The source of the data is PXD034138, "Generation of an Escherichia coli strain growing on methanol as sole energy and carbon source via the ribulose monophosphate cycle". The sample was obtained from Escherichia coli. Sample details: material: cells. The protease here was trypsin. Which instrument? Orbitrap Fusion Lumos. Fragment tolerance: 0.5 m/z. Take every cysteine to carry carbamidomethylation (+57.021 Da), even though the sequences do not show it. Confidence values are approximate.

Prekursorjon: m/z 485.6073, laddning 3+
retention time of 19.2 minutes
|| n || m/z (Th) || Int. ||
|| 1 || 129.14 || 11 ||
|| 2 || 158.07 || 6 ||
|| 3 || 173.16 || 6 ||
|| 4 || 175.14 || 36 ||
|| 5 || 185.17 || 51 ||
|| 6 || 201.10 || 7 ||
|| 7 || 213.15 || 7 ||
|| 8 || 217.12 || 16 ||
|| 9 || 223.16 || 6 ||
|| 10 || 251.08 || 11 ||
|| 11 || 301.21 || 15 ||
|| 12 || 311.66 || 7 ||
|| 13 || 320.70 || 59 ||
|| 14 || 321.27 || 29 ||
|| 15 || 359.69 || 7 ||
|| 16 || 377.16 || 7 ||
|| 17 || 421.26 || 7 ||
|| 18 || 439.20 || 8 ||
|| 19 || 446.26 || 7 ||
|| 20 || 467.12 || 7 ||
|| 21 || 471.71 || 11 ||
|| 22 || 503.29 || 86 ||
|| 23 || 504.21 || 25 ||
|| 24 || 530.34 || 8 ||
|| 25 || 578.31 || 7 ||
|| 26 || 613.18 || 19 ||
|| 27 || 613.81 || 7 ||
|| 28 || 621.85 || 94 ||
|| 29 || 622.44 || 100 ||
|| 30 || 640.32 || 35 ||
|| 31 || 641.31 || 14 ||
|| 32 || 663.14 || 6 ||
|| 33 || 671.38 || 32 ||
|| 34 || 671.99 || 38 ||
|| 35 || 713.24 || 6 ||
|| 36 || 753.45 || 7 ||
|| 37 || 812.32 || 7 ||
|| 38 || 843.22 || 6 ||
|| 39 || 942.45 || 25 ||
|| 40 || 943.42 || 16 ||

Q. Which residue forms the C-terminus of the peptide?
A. Arginine (R).

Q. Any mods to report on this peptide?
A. No modification to report.

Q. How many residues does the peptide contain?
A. Its length is 13 residues.

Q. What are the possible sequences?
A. LVSGRPGEEVKQR
Chance of being right: 99%

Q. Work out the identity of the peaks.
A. 158.07: y1-17 | 175.14: y1 | 185.17: a2 | 213.15: b2 | 471.71: y8^2+ | 530.34: y4 | 578.31: y10^2+ | 613.18: y11-18^2+ or y11-17^2+ | 621.85: y11^2+ | 671.38: y12^2+ | 942.45: y8 | 943.42: y8 iso1